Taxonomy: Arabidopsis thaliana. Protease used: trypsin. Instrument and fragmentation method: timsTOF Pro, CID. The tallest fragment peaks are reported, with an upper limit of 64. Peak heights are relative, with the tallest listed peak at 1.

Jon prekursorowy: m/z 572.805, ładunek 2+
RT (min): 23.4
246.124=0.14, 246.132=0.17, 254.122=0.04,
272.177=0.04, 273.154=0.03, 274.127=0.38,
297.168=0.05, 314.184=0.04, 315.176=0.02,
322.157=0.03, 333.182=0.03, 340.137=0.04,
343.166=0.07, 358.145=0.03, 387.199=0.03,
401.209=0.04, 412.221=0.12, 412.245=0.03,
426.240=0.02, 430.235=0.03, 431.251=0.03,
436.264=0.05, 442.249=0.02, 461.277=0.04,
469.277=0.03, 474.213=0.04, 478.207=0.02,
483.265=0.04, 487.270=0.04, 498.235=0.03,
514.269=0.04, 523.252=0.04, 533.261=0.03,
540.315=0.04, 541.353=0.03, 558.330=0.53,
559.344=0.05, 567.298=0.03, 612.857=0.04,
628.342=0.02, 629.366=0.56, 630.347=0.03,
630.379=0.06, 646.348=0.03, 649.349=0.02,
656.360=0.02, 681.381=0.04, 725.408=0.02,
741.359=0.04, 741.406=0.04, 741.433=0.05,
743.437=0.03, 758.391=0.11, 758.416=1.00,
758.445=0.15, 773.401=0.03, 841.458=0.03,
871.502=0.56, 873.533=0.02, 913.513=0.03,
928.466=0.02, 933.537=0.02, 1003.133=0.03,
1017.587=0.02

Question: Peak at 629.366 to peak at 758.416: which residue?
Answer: The gap comes to 129.050. The residue that fits is glutamate (E), residue mass 129.043.

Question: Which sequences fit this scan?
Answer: SWIEAPKDAK, 0.99

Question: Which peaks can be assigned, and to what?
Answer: 246.12 a_2, 274.13 b_2, 315.18 y_3-H2O, 333.18 y_3, 387.20 b_3, 412.22 internal-APKD, 426.24 internal-EAPK, 461.28 y_4, 498.24 b_4-H2O, 540.32 y_5-H2O, 558.33 y_5, 629.37 y_6, 758.42 y_7, 871.50 y_8

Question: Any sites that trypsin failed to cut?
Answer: 1 missed, following K7.

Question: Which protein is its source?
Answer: Pre-mRNA-processing factor 17 (Q9XIJ3), residues 253 to 262; the same sequence is also encoded elsewhere (other genes: 5).